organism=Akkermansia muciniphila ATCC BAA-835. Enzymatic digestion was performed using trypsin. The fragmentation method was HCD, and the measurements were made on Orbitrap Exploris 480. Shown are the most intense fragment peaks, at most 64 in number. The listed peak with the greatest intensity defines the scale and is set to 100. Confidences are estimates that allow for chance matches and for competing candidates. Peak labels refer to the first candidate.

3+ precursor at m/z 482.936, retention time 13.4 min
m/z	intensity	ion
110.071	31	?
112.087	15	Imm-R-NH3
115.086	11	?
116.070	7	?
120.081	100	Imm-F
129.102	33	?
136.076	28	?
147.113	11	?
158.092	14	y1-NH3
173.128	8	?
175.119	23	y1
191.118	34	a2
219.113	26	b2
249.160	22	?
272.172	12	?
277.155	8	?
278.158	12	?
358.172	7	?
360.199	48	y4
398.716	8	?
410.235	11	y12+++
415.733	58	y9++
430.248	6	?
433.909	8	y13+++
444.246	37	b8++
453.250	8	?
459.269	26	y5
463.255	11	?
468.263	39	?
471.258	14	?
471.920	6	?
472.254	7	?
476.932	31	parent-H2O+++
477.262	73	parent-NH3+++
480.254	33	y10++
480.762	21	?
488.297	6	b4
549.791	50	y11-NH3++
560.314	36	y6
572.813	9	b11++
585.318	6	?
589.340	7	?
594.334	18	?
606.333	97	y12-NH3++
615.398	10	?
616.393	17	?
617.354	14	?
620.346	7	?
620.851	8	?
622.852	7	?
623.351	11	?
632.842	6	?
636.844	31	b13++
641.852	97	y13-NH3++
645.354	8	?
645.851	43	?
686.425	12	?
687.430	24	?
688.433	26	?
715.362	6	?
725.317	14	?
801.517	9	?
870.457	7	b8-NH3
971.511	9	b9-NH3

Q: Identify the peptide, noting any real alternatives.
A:
1) FAIREGGRTVGAGR (99%)